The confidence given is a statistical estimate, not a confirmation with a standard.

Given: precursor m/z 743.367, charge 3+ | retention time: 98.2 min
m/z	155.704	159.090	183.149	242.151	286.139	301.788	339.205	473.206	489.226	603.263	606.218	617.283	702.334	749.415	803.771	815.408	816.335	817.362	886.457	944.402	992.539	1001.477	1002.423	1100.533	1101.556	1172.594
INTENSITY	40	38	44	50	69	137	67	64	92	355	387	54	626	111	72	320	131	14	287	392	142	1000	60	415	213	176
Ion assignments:
242.15: int(IQ)
286.14: int(AVD)
489.23: y4
603.26: y5
606.22: b5
702.33: y6
815.41: y7
816.34: b7
886.46: y8
944.40: b8
1001.48: y9
1100.53: y10
Call: M[Oxidation]TDQNPIQIAVDAIVNC[Carbamidomethyl]GPR
Confidence: fairly high
Mods: oxidation on M1 and carbamidomethylation on C17
Calculated mass: 2227.0725 Da
Bond coverage: 10 of 19
Protein match: Small ribosomal subunit protein uS7 domain-containing protein (SMACR_08178, A0A8S8ZMV6)
Measured neutral mass: 2227.079 Da

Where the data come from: Source organism: Sordaria macrospora. Sample conditions: strain: R19027 (wild type); genotype: wild type; genome: PRJNA391581; material: mycelium; time: 7 days; medium: BMM liquid medium; method: trypsin digestion, pH 8. Peptides were produced with trypsin as the protease.